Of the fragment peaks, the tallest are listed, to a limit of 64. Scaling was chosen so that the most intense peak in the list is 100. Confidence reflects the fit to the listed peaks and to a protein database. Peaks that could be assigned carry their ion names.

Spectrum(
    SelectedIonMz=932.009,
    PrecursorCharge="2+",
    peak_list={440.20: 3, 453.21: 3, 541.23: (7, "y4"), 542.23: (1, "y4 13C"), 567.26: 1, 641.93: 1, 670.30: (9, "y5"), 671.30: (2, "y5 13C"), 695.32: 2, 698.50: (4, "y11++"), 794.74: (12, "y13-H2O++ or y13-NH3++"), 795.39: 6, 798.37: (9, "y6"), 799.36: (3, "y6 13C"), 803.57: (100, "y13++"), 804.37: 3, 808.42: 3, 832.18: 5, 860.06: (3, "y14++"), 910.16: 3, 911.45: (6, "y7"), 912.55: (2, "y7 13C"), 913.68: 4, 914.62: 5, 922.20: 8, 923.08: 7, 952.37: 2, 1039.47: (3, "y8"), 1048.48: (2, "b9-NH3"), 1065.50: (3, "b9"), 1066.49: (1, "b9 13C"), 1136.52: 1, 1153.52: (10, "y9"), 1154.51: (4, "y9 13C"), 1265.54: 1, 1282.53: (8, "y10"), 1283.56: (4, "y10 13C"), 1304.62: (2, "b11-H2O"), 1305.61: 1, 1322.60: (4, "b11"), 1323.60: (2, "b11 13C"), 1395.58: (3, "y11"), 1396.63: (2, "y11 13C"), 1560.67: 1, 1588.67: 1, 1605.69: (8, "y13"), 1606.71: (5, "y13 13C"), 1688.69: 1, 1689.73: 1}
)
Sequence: [Carbamidomethyl]-SLPLLENQIKETHQR
Confidence in the match: 0.85
Alternatives: none found
Mods: carbamidomethylation on the N-terminus
Formula: C80H135N25O26
Theoretical neutral mass: 1862.0010 Da
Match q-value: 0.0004
Protein's organism: Homo sapiens
Precursor neutral mass: 1862.003 Da

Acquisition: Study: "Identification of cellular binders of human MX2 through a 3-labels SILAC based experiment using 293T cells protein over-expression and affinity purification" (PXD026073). The material is from Homo sapiens. The sample: strain: 293T; material: cell lysate; extract: streptavidin affinity purification. The peptides result from digestion with trypsin. Data were collected on LTQ Orbitrap Velos. The fragment scans are low resolution (about ±0.5 m/z).